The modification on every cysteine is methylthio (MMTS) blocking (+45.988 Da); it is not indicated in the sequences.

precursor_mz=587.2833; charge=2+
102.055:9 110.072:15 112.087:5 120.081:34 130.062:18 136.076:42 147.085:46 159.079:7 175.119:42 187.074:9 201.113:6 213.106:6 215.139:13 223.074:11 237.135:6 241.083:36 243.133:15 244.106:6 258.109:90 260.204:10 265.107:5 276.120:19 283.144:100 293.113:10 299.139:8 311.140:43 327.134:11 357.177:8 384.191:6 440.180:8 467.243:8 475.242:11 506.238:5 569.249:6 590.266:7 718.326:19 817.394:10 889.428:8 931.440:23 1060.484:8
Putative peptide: IENVQDYHR, 99%
Modified residues: none; Chemical formula: C50H76N16O17; Calculated mass: 1172.5574 Da; Precursor mass error: -4.6 ppm; Bond coverage: 7 of 8; Measured neutral mass: 1172.552 Da; Residues the ladder does not order: Y7-H8
Peaks accounted for: E immonium = 102.055, H immonium = 110.072, R-NH3 immonium = 112.087, Y immonium = 136.076, y1 = 175.119, a2 = 215.139, b2 = 243.133, b3 = 357.177, y3 = 475.242, y4 = 590.266, y5 = 718.326, y6 = 817.394, y7 = 931.440, y8 = 1060.484

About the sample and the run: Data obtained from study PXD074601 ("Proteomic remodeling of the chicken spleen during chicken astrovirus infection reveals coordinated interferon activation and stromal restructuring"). Taxon: Gallus gallus. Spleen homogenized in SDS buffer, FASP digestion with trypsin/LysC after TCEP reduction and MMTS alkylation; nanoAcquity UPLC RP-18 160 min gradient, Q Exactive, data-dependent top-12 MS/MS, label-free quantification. Experimental condition: strain: specific-pathogen-free White Leghorn; material: spleen; time: 4 days post-infection. Proteolysis was carried out with trypsin. Mass spectrometer used: Q Exactive.